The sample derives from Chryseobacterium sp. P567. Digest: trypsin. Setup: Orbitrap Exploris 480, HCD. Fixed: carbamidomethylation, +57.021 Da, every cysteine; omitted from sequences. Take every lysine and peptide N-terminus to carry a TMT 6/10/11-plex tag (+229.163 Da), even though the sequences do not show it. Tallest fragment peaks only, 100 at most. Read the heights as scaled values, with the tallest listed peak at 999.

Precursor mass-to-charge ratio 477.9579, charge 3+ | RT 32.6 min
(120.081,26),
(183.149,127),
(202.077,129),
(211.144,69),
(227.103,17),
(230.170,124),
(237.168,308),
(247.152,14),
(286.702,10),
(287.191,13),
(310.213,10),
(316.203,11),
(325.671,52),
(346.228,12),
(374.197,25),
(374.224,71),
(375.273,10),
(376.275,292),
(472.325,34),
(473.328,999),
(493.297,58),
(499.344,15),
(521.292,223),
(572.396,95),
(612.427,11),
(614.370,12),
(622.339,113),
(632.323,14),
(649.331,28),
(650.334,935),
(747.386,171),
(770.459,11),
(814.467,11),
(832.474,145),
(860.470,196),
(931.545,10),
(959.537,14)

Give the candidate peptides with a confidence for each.
GSFEPIVPK, probability 99%

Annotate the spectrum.
120.081 [imm. F], 183.149 [PI-CO internal], 211.144 [PI internal], 227.103 [EP internal], 230.170 [intact tag], 237.168 [y2++], 286.702 [y3++], 287.191 [b1], 310.213 [PIV internal], 346.228 [a2], 374.224 [b2], 376.275 [y1], 473.328 [y2], 493.297 [a3], 521.292 [b3], 572.396 [y3], 622.339 [a4], 632.323 [b4-H2O], 650.334 [b4], 747.386 [b5], 832.474 [a6], 860.470 [b6], 931.545 [a7], 959.537 [b7]

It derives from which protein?
Uncharacterized protein (EG352_15865, A0AAD0YXI4, Chryseobacterium indologenes), residues 93 to 101; number of other genes with the same peptide: 5.

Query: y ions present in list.
y1, y2 and y3.